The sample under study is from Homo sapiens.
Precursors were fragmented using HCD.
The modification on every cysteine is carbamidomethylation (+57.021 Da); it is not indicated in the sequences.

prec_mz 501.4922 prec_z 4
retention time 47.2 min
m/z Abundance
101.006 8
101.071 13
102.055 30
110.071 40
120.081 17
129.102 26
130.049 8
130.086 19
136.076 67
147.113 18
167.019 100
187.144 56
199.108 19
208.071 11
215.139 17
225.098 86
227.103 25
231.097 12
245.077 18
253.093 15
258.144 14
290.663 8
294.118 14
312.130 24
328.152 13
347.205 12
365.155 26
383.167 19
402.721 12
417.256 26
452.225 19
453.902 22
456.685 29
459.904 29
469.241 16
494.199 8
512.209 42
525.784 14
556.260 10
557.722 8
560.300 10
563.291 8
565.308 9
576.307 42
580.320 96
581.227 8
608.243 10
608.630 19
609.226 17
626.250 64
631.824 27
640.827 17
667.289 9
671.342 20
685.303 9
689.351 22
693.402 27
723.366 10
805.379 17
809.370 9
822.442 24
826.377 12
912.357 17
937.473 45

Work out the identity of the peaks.
147.113 (y1 +K) | 417.256 (y3 +NR) | 580.320 (y4 +Y) | 290.663 (y4^2) | 693.402 (y5 +I) | 347.205 (y5^2) | 822.442 (y6 +E) | 937.473 (y7 +D) | 469.241 (y7^2) | 525.784 (y8^2 +L) | 576.307 (y9^2 +T) | 640.827 (y10^2 +E) | 689.351 (y11^2 +P) | 459.904 (y11^3) | 225.098 (b2 +SH) | 312.130 (b3 +S) | 383.167 (b4 +A) | 512.209 (b5 +E) | 626.250 (b6 +N) | 129.102 (y1-H2O) | 130.086 (y1-NH3) | 563.291 (y4-NH3) | 402.721 (y6-H2O^2) | 631.824 (y10-H2O^2) | 294.118 (b3-H2O) | 365.155 (b4-H2O) | 494.199 (b5-H2O) | 608.243 (b6-H2O) | 609.226 (b6-NH3) | 187.144 (int TL-CO) | 199.108 (int PE-CO) | 215.139 (int TL) | 227.103 (int PE) | 231.097 (int ET) | 245.077 (int DE) | 328.152 (int PET) | 556.260 (int PETLD) | 685.303 (int PETLDE) | 102.055 (immonium E) | 110.071 (immonium H) | 136.076 (immonium Y)

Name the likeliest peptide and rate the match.
SHSAENPETLDEIYNRK
ID confidence: firm

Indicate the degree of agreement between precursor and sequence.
+0.2 ppm, based on a calculated m/z of 501.4921.